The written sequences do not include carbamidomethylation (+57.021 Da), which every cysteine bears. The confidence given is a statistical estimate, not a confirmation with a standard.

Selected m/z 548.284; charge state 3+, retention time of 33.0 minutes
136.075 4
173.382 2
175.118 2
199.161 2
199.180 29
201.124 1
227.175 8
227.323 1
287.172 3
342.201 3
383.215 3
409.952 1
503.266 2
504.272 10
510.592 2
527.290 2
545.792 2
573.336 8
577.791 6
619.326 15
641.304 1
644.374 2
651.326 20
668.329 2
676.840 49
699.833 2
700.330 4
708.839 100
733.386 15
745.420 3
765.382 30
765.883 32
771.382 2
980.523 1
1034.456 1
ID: LLDFM(+15.99)PIREEHAR
Probability: 0.99
PTMs: oxidation on M5
Molecular formula: C72H115N21O21S
Monoisotopic mass: 1641.8297 Da
Explained intensity: 90%
Bonds covered: 8 of 12
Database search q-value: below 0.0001
Source protein: Trehalase (FEAC_05640, A0A0D8FX71)
Protein's organism: Ferrimicrobium acidiphilum
Neutral mass: 1641.830 Da
Order taken from the database: P6-R8, H11-A12
Peak assignments:
136.075 4 ?
173.382 2 ?
175.118 2 y1
199.161 2 ?
199.180 29 a2
201.124 1 ?
227.175 8 b2
227.323 1 ?
287.172 3 ?
342.201 3 b3
383.215 3 y3
409.952 1 ?
503.266 2 ?
504.272 10 y8(2+)
510.592 2 y12(3+)
527.290 2 ?
545.792 2 y9-CH4SO(2+)
573.336 8 ?
577.791 6 y9(2+)
619.326 15 y10-CH4SO(2+)
641.304 1 y5
644.374 2 ?
651.326 20 y10(2+)
668.329 2 ?
676.840 49 y11-CH4SO(2+)
699.833 2 y11-H2O(2+)
700.330 4 y11-NH3(2+)
708.839 100 y11(2+)
733.386 15 y12-CH4SO(2+)
745.420 3 ?
765.382 30 y12(2+)
765.883 32 y12(2+) M+1
771.382 2 ?
980.523 1 ?
1034.456 1 ?

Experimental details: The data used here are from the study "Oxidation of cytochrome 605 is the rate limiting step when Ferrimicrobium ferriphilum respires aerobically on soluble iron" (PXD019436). Organism(s): Ferrimicrobium acidiphilum DSM 19497. Conditions of this sample: strain: DSM 19497; material: cells. The peptides result from digestion with trypsin. Precursors were fragmented using HCD; instrument: Orbitrap Fusion.